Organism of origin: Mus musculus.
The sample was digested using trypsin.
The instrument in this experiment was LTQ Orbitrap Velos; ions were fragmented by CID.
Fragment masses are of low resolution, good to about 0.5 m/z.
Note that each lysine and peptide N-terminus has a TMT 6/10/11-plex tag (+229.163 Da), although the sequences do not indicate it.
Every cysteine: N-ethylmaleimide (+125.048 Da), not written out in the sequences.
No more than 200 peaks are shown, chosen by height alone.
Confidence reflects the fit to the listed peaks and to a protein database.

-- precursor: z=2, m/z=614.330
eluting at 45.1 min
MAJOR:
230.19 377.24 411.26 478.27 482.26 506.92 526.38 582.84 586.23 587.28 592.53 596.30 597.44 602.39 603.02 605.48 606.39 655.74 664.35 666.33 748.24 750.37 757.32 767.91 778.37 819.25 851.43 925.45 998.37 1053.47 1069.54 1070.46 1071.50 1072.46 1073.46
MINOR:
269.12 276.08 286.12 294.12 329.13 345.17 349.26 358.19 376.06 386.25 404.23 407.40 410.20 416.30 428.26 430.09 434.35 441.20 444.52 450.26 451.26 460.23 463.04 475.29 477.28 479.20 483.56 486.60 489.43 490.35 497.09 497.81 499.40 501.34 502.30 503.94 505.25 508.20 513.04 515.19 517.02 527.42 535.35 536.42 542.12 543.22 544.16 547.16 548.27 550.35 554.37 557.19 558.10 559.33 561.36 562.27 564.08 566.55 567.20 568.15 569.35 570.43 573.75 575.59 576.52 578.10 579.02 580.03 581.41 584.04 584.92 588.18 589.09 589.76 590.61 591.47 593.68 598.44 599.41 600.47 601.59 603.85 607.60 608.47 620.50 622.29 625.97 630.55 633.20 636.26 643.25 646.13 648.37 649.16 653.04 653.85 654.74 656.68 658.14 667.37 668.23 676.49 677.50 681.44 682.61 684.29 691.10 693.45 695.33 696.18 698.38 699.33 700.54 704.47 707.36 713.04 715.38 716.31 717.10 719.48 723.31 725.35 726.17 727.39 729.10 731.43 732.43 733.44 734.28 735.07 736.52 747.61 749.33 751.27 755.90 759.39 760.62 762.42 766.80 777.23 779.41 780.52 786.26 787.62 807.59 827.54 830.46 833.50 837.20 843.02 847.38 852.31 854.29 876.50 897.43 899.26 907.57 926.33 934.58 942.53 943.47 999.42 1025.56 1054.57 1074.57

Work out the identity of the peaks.
a1 349.26; b1 377.24; y3 or a2 450.26; b2-18 460.23; b2 478.27; b2 iso1 479.20; precursor-18(2+) 605.48; a3 636.26; b3 664.35; y5 750.37; y5 iso1 751.27; b4 778.37; b4 iso1 779.41; y6 851.43; y6 iso1 852.31; b5 925.45; b5 iso1 926.33; b6 1053.47; b6 iso1 1054.57

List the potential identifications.
FTWNFQR (99%)

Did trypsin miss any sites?
Missed cleavages: none.

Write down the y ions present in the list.
y5 and y6.

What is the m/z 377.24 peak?
m/z 377.24 is b1: the first residue (F), charge 1+.

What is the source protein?
Piezo-type mechanosensitive ion channel component 1 (Piezo1, E2JF22), residues 2319 to 2325; it is shared, with other genes numbering 1.